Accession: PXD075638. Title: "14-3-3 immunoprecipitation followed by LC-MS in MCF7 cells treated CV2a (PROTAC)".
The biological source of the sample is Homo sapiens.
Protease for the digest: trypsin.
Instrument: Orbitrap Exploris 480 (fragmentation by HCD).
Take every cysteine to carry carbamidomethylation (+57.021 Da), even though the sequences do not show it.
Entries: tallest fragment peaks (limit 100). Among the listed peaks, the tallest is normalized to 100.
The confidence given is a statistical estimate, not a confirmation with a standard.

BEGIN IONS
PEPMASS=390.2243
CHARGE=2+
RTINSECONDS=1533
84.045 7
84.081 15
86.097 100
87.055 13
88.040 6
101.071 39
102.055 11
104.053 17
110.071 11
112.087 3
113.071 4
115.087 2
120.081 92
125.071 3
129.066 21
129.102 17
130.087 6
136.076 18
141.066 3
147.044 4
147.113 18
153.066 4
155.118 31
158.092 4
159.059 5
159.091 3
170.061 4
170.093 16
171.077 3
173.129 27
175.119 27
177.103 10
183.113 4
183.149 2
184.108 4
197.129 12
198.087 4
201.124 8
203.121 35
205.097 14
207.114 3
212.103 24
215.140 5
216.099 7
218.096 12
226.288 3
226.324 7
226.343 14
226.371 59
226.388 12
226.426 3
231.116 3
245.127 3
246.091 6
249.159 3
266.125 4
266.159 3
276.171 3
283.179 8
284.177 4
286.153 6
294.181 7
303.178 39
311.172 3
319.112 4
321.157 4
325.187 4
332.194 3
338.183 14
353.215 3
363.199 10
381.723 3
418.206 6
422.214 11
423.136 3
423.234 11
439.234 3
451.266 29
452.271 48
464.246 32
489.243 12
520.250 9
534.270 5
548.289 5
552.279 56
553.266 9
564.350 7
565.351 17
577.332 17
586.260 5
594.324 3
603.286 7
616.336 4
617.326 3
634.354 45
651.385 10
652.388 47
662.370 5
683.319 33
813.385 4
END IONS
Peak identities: immonium L/I at 86.097, y5-NH3 at 634.354, a2 at 101.071, y3 at 451.266, y1 at 175.119, b2 at 129.066, immonium Y at 136.076, y2 at 338.183, y5 at 651.385, y4 at 564.350, b3 at 216.099, y1-NH3 at 158.092, b3-H2O at 198.087, y2-NH3 at 321.157, b4-H2O at 311.172, immonium R-NH3 at 112.087
Match: GASLIYR [0.70]; else GASLLYR [0.25]
Leucine and isoleucine cannot be told apart here.